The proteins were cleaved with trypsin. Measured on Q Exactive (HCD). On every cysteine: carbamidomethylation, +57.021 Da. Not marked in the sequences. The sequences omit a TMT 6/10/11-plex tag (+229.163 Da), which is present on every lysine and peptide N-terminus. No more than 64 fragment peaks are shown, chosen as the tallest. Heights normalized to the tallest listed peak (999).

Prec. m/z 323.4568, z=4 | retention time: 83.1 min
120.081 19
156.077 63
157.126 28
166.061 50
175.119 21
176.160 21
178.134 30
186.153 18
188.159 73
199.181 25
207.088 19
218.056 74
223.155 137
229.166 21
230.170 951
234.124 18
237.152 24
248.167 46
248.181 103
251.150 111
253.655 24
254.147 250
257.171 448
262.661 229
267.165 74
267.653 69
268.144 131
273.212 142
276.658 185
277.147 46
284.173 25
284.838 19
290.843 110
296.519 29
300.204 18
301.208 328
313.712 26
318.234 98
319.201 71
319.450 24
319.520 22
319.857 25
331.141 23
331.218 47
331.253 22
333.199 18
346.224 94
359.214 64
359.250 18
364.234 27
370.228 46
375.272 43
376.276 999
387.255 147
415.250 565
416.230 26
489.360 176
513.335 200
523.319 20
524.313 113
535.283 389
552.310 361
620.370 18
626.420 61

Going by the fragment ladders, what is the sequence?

In neutral form, the 4+ precursor at m/z 323.4568 has a mass of 1289.798 Da.

y-ion series, C-terminus onward, starting at 19.018 (water plus a proton):
y1 376.276: +357.258 = K(+229.16)
y2 513.335: +137.059 = H
y3 626.420: +113.085 = L/I
Last y ion to whole peptide (MH+): 664.39 = a gap (residues unknown)

b-ion ladder, read starting at the N-terminus, from a single proton (1.007):
b1 301.208: +300.201 = A with the terminal +229.16
b2 415.250: +114.042 = N
b3 552.310: +137.060 = H

Across the two ladders, b 552.310 to the complement of y 626.420: 113.08 = L/I

The sequence assigned to this spectrum is ANHILHK, and its computed mass is 1289.797 Da. Note that the steps do not separate L from I.

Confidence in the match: 0.99
Peak labels:
376.28  y1
513.34  y2
257.17  y2^2
626.42  y3
313.71  y3^2
301.21  b1
415.25  b2
552.31  b3
276.66  b3^2
333.20  b4^2
359.25  y1-17
535.28  b3-17
267.65  b3-18^2
268.14  b3-17^2
273.21  a1
387.26  a2
524.31  a3
319.20  parent-17^4
223.16  internal HI-28
251.15  internal HI
364.23  internal HIL
230.17  whole tag
319.45  parent-17^4 M+1